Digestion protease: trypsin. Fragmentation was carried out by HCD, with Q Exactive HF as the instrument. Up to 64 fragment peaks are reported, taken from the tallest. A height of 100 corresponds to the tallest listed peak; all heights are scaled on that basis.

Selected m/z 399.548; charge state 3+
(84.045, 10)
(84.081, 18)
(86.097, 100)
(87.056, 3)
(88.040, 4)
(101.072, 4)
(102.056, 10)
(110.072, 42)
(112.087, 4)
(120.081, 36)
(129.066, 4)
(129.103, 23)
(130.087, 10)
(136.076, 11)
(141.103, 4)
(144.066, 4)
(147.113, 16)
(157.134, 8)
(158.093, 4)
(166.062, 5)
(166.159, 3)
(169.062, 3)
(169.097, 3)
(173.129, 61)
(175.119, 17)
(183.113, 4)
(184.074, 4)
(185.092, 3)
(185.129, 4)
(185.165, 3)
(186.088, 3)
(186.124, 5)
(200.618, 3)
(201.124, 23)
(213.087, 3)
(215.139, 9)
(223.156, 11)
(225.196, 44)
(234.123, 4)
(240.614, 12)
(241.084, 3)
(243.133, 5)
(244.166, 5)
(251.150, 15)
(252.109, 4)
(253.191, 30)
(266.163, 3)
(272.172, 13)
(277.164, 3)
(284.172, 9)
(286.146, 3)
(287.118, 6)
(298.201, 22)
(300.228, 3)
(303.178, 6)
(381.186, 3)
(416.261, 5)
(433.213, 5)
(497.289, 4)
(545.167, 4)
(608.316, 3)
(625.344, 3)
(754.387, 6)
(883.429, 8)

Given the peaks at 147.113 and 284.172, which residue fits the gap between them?
The difference is 137.059, which corresponds to histidine (H), residue mass 137.059.

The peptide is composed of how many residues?
Residue count: 10.

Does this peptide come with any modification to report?
Nope.

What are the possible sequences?
1. ISLEEQVNHK (confidence 0.99)

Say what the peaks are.
147.113 (y1), 284.172 (y2), 497.289 (y4), 625.344 (y5), 754.387 (y6), 883.429 (y7), 201.124 (b2), 129.103 (y1-H2O), 130.087 (y1-NH3), 266.163 (y2-H2O), 381.186 (y3-NH3), 608.316 (y5-NH3), 433.213 (y7-H2O 2+), 183.113 (b2-H2O), 173.129 (a2), 215.139 (int(LE-CO)), 243.133 (int(LE)), 252.109 (int(NH)), 84.045 (immonium E-H2O), 84.081 (immonium K-NH3), 86.097 (immonium L/I), 87.056 (immonium N), 101.072 (immonium Q), 102.056 (immonium E), 110.072 (immonium H)

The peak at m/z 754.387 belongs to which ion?
Peak m/z 754.387 -> y6: the last 6 residues (EQVNHK), charge 1+.